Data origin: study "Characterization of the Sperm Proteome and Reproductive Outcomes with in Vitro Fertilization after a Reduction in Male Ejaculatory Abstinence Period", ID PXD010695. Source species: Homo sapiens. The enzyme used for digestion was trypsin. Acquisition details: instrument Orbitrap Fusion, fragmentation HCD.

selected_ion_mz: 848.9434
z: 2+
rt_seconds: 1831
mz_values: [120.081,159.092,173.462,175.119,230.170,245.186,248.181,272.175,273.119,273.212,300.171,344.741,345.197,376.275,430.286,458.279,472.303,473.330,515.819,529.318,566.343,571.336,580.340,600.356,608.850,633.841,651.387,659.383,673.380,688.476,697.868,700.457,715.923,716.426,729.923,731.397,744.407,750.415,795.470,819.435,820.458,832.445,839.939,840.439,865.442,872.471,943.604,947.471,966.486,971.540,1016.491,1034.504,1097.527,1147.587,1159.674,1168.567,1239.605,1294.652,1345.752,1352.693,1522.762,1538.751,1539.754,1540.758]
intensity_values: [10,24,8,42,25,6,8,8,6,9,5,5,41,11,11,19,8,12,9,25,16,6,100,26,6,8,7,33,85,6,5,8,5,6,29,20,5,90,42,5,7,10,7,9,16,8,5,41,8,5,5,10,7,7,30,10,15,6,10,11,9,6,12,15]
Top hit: [TMT6plex]-DIAAMTN[Deamidated]SLFIDR (confidence 99%)
Elemental formula: C71[13C]4H122N17[15N]O24S
Precursor error: +1.1 ppm
Cleavages seen: 11 of 12
From protein: Tektin-4 (TEKT4, Q8WW24)
Protein positions: 403-415
Residues whose order the peaks leave open: I11-D12
Labelled peaks:
y1: 175.119
y6: 750.415
y7: 865.442
y8: 966.486
y9: 1097.527
y10: 1168.567
y11: 1239.605
y12: 1352.693
b1: 345.197
b2: 458.279
b3: 529.318
b4: 600.356
b5: 731.397
b6: 832.445
b7: 947.471
b8: 1034.504
b9: 1147.587
b10: 1294.652
b12: 1522.762
y2-NH3: 273.119
b8-H2O: 1016.491
a2: 430.286
precursor-H2O++: 839.939
Imm-F: 120.081
tag ion: 230.170
precursor-H2O++ 13C: 840.439